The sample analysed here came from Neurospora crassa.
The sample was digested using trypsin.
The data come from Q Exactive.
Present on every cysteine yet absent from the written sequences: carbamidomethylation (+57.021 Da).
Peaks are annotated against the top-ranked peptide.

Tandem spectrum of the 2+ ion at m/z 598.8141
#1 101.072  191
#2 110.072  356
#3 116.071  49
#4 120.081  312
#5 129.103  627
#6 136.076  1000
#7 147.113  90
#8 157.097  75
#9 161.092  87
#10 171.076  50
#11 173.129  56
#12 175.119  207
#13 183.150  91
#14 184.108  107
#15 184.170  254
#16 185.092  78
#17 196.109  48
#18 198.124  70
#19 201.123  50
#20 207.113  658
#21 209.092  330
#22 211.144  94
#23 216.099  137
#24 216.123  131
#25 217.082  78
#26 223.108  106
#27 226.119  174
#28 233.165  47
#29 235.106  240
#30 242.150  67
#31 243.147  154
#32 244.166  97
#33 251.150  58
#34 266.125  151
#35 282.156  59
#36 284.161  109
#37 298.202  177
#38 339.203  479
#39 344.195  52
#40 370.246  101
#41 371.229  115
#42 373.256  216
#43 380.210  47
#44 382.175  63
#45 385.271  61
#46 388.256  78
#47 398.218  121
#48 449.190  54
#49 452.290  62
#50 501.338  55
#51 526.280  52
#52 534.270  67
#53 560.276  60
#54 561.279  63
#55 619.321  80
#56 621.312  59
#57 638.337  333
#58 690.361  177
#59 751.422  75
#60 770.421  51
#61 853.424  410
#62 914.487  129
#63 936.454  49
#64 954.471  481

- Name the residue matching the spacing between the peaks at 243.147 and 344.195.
  Peak-to-peak difference 101.048; matches threonine (T), residue mass 101.048.

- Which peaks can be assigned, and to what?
  y1	175.119
y3	373.256
y5	619.321
y6	690.361
y7	853.424
y8	954.471
b2	243.147
b3	344.195
y8-H2O	936.454
b2-NH3	226.119
imm. Y	136.076

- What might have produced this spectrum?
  {"NKTYAMDVVR": "very likely"}